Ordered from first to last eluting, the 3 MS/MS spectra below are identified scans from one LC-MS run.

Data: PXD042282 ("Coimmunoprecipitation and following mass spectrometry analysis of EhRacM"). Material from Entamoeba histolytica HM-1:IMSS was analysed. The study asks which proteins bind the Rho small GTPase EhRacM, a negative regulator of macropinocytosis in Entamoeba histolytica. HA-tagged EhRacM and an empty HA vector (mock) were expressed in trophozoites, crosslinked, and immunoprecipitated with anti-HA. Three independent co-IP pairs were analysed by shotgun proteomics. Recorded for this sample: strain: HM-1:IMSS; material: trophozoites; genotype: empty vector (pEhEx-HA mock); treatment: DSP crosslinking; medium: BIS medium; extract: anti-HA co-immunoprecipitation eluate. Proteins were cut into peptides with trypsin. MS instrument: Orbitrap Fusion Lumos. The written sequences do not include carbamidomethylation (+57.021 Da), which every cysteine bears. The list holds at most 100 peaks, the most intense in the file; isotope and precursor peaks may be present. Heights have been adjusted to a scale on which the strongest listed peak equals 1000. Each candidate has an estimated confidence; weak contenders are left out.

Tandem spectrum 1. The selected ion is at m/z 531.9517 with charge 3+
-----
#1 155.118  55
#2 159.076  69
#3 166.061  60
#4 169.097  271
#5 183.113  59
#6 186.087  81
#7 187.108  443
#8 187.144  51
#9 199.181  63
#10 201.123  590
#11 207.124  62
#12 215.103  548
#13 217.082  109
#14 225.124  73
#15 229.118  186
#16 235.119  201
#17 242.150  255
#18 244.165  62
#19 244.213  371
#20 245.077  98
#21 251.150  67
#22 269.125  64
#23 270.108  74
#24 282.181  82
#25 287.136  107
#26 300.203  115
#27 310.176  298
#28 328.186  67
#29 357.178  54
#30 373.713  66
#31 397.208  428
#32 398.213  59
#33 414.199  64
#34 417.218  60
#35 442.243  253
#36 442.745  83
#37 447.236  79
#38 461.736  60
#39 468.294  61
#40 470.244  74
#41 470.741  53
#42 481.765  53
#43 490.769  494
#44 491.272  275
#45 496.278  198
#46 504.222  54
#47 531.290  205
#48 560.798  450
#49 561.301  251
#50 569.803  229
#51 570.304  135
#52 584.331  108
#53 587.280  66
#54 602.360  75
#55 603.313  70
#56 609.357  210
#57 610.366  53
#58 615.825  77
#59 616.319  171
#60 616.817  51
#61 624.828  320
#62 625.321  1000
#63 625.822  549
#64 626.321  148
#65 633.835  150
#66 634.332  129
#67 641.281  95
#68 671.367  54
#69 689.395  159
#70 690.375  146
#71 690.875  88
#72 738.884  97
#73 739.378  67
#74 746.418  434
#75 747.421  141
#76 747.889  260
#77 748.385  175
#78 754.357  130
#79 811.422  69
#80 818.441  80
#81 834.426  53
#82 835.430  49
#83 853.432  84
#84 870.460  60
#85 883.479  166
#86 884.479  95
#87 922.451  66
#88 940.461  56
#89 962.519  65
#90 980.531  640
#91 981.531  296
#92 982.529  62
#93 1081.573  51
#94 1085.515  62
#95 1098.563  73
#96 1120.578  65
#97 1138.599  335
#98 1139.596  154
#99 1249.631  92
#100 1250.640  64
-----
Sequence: VDIQGTPHHLVSYK, 0.99
Modifications: none | Molecular formula: C72H112N20O21 | Precursor mass error: +1.4 ppm | Protein match: Cleavage and polyadenylation specificity factor subunit, putative (EHI_106110, C4M386) | Position in protein: 739-752 | Precursor neutral mass: 1592.833 Da
Identified fragments: 310.18 y2+, 397.21 y3+, 496.28 y4+, 609.36 y5+, 746.42 y6+, 373.71 y6++, 883.48 y7+, 442.24 y7++, 980.53 y8+, 490.77 y8++, 1081.57 y9+, 1138.60 y10+, 569.80 y10++, 633.84 y11++, 690.38 y12++, 747.89 y13++, 215.10 b2+, 328.19 b3+, 1098.56 b10+, 962.52 y8-H2O+, 481.77 y8-H2O++, 560.80 y10-H2O++, 1249.63 y11-NH3+, 624.83 y11-H2O++, 625.32 y11-NH3++, 738.88 y13-H2O++, 187.11 a2+, 159.08 int GT, 186.09 int QG, 201.12 int DI-CO, 207.12 int PH-CO, 229.12 int DI, 235.12 int PH, 242.15 int IQ, 251.15 int HL, 269.13 int QGT-H2O, 287.14 int QGT, 357.18 int DIQ, 414.20 int DIQG, 584.33 int PHHLV, 398.21 y3+ iso1, 442.75 y7++ iso1, 491.27 y8++ iso1, 561.30 y10-H2O++ iso1, 570.30 y10++ iso1, 625.82 y11-NH3++ iso1, 626.32 y11-NH3++ iso2, 634.33 y11++ iso1, 690.88 y12++ iso1, 747.42 y6+ iso1, 748.39 y13++ iso1, 884.48 y7+ iso1, 981.53 y8+ iso1, 982.53 y8+ iso2, 1139.60 y10+ iso1, 1250.64 y11-NH3+ iso1

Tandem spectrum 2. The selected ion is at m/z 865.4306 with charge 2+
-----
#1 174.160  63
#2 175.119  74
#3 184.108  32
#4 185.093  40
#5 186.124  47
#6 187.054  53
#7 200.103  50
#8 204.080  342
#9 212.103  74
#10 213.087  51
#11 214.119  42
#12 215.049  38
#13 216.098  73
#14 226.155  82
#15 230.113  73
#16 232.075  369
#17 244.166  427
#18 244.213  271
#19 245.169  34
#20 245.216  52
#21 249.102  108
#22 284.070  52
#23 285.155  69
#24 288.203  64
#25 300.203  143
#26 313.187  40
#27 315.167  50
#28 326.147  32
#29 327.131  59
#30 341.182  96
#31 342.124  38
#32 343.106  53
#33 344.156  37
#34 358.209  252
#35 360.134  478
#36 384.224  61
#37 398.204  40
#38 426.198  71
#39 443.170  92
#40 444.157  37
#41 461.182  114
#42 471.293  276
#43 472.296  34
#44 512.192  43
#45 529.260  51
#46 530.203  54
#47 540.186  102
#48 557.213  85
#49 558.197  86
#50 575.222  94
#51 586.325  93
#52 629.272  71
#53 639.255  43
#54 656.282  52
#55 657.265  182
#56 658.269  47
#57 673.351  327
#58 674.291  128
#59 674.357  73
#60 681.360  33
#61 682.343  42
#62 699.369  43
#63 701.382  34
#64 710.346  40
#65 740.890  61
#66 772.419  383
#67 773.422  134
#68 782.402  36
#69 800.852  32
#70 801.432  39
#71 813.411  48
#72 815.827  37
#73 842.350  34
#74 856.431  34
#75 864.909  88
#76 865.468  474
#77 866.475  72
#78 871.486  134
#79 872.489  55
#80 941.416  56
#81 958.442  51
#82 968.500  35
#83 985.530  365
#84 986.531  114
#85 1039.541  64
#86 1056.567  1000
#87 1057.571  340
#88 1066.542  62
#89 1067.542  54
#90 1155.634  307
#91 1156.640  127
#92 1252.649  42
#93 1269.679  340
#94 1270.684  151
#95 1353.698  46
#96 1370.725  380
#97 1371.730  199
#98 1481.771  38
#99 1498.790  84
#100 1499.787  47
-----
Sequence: CAQTNVANVVSDLNPK, 0.99
Modifications: only the fixed ones | Molecular formula: C71H120N22O26S | Precursor mass error: +0.1 ppm | Protein match: DNA double-strand break repair Rad50 ATPase (EHI_022130, C4MAT9) | Position in protein: 19-34 | Precursor neutral mass: 1728.847 Da
Identified fragments: 244.17 y2+, 358.21 y3+, 471.29 y4+, 586.33 y5+, 673.35 y6+, 772.42 y7+, 871.49 y8+, 985.53 y9+, 1056.57 y10+, 1155.63 y11+, 1269.68 y12+, 1370.73 y13+, 1498.79 y14+, 232.08 b2+, 360.13 b3+, 461.18 b4+, 575.22 b5+, 674.29 b6+, 958.44 b9+, 226.16 y2-H2O+, 341.18 y3-NH3+, 968.50 y9-NH3+, 1039.54 y10-NH3+, 1252.65 y12-NH3+, 1353.70 y13-NH3+, 1481.77 y14-NH3+, 740.89 y14-H2O++, 342.12 b3-H2O+, 343.11 b3-NH3+, 443.17 b4-H2O+, 444.16 b4-NH3+, 557.21 b5-H2O+, 558.20 b5-NH3+, 656.28 b6-H2O+, 657.27 b6-NH3+, 842.35 b8-NH3+, 941.42 b9-NH3+, 204.08 a2+, 856.43 parent-H2O++, 184.11 int NP-CO, 186.12 int NV-CO, 200.10 int AQ, 212.10 int NP, 214.12 int NV, 216.10 int TN, 230.11 int QT, 285.16 int NVA, 313.19 int NVV, 315.17 int TNV, 326.15 int QTN-H2O, 344.16 int QTN, 384.22 int VANV, 245.17 y2+ iso1, 472.30 y4+ iso1, 658.27 b6-NH3+ iso1, 674.36 y6+ iso1, 773.42 y7+ iso1, 872.49 y8+ iso1, 986.53 y9+ iso1, 1057.57 y10+ iso1, 1156.64 y11+ iso1, 1270.68 y12+ iso1, 1371.73 y13+ iso1, 1499.79 y14+ iso1

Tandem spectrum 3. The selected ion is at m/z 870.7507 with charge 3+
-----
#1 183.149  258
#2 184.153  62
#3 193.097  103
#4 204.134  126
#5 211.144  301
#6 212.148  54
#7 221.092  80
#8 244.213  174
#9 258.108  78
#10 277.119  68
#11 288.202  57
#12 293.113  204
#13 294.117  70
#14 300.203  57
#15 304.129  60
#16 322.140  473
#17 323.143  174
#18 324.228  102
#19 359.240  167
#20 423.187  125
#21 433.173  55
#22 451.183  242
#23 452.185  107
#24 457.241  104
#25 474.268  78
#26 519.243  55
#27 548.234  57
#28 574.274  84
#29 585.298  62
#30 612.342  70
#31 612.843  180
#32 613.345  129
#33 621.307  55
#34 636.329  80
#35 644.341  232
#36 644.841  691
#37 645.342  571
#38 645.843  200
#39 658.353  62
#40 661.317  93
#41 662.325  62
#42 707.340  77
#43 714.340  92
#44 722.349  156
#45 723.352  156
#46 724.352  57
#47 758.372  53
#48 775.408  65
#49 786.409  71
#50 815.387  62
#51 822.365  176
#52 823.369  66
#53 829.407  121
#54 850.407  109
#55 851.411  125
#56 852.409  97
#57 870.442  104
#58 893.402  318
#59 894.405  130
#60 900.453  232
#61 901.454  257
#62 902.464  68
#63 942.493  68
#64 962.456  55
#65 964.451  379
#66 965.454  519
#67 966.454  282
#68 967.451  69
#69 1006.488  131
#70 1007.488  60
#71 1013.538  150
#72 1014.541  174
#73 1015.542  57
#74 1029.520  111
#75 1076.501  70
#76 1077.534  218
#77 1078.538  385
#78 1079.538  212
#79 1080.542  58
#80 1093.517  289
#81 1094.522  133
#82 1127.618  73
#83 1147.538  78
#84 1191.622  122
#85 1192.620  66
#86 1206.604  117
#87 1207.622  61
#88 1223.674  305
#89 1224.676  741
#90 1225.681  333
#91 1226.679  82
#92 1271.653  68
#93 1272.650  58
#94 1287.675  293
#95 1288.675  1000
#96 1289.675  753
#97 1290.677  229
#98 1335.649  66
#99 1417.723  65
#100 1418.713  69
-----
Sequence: GGKDVQETFNAQELSLADNM[Oxidation]ELGK, 0.99
Modifications: oxidation on M20 | Molecular formula: C109H176N30O42S | Precursor mass error: +0.9 ppm | Protein match: Leucine-rich repeat containing protein (EHI_177990, C4M553) | Position in protein: 438-461 | Precursor neutral mass: 2609.230 Da
Identified fragments: 204.13 y2+, 707.34 y6+, 822.37 y7+, 893.40 y8+, 1006.49 y9+, 1093.52 y10+, 1206.60 y11+, 1335.65 y12+, 457.24 b5+, 585.30 b6+, 714.34 b7+, 815.39 b8+, 962.46 b9+, 1076.50 b10+, 1147.54 b11+, 574.27 b11++, 758.37 y7-CH4SO+, 829.41 y8-CH4SO+, 942.49 y9-CH4SO+, 1029.52 y10-CH4SO+, 1271.65 y12-CH4SO+, 823.37 y7+ iso1, 894.41 y8+ iso1, 1007.49 y9+ iso1, 1094.52 y10+ iso1, 1272.65 y12-CH4SO+ iso1
Further peaks fit a co-eluting peptide: TGYEPLLNQTM[Oxidation]DAIR (2+), giving 288.20 y2+, 322.14 b3+, 359.24 y3+, 451.18 b4+, 474.27 y4+, 548.23 b5+, 621.31 y5+, 661.32 b6+, 722.35 y6+, 850.41 y7+, 964.45 y8+, 1077.53 y9+, 1287.68 y11+